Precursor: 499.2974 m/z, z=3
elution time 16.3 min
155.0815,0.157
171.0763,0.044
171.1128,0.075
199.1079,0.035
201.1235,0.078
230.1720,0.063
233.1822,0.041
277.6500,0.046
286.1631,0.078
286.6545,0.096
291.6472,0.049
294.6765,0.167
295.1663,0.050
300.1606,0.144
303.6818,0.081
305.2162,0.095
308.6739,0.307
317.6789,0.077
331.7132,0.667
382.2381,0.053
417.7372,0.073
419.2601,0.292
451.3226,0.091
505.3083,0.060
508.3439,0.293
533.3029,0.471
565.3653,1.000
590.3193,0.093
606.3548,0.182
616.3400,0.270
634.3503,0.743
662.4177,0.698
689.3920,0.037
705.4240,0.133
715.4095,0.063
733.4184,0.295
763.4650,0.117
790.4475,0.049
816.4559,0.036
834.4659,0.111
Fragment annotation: 451.32: y1, 508.34: y2, 565.37: y3, 662.42: y4, 331.71: y4++, 763.47: y5, 382.24: y5++, 419.26: b1, 533.30: b2, 634.35: b3, 733.42: b4, 834.47: b5, 616.34: b3-H2O, 715.41: b4-H2O, 816.46: b5-H2O, 505.31: a2, 606.35: a3, 705.42: a4, 155.08: internal PG, 171.11: internal TP-CO, 199.11: internal TP, 201.12: internal TV, 305.22: cleaved tag
Matches:
#1 (+304.21)-NNTVTPGGK(+304.21) (0.99)
Elemental formula: C52[13C]14H112N14[15N]4O20 | Explained intensity: 80% | Cleavages seen: 8 of 8 | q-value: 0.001 | Source protein: Large ribosomal subunit protein eL33 (RPL35A, P18077) | Taxon: Homo sapiens | Residues the ladder does not order: none

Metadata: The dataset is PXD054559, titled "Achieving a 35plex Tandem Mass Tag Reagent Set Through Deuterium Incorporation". Taxonomy: Homo sapiens. Conditions of this sample: material: cells. Protein cleavage by trypsin. Fragmentation mode: HCD.